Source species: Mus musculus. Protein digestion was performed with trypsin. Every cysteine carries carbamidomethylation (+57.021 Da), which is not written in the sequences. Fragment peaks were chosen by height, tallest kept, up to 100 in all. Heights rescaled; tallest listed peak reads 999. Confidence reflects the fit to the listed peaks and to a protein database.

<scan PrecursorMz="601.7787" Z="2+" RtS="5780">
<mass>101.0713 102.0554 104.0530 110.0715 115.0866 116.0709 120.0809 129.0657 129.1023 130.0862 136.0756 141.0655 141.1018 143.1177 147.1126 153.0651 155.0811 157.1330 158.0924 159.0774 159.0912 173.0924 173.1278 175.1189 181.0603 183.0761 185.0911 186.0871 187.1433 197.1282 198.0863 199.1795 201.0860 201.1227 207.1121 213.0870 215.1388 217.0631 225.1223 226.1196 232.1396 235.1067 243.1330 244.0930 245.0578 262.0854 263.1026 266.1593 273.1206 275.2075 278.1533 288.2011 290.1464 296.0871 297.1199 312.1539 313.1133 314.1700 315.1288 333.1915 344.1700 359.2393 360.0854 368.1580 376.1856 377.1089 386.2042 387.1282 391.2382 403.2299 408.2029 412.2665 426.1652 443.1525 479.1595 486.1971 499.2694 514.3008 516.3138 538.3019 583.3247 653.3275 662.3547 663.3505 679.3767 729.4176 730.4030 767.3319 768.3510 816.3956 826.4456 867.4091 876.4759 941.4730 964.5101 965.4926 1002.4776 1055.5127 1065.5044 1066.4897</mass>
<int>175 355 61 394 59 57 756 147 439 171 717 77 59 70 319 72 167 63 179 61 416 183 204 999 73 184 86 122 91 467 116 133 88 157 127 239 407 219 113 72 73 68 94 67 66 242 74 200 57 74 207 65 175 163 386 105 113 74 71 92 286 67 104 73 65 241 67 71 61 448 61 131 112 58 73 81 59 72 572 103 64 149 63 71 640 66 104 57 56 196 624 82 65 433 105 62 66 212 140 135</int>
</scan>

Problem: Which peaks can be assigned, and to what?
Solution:
m/z 175.1189: y1
m/z 120.0809: F immonium
m/z 136.0756: Y immonium
m/z 679.3767: y5
m/z 826.4456: y6
m/z 516.3138: y4
m/z 403.2299: y3
m/z 941.4730: y7
m/z 262.0854: b2
m/z 377.1089: b3
m/z 1055.5127: y8
m/z 158.0924: y1-NH3
m/z 290.1464: y2
m/z 198.0863: b2-CH4SO
m/z 313.1133: b3-CH4SO
m/z 426.1652: internal-DFY
m/z 360.0854: b3-NH3
m/z 386.2042: y3-NH3
m/z 245.0578: b2-NH3
m/z 662.3547: y5-NH3
m/z 104.0530: M immonium
m/z 273.1206: y2-NH3

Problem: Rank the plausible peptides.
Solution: {"M[Oxidation]NDFYILDR": "99%"}

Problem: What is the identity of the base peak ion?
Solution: That peak, m/z 175.1189, is y1: the last residue (R), charge 1+.

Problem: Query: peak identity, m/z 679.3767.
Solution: It is y5 at m/z 679.3767: the last 5 residues (YILDR), charge 1+.

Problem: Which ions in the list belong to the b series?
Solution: b2 and b3.

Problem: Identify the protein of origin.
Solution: Anoctamin-6 (Ano6, Q6P9J9), residues 192 to 200.